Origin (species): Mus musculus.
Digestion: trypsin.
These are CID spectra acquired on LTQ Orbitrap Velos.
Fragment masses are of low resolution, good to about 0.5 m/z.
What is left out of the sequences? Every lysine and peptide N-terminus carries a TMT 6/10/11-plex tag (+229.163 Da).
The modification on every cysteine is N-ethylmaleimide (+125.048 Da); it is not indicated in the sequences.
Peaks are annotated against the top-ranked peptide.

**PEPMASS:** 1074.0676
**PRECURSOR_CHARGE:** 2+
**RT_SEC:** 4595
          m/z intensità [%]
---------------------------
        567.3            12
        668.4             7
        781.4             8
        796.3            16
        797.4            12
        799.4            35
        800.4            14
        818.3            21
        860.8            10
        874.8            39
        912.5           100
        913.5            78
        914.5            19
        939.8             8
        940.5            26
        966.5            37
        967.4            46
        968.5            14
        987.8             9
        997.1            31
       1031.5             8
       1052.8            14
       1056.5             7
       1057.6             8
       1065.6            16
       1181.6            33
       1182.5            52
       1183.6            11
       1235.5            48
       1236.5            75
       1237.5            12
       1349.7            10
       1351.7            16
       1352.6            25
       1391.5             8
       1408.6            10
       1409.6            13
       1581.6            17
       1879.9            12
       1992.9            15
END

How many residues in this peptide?
Residues: 18.

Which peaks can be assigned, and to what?
796.3 → y7
966.5 → y9
1235.5 → y12
567.3 → b3
668.4 → b4
799.4 → b5
912.5 → b6
1181.6 → b9
1351.7 → b11
1408.6 → b12
781.4 → b5-18
800.4 → b5 13C

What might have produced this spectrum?
HTVTMIPGDGIGPELMLH (near certain, 99%)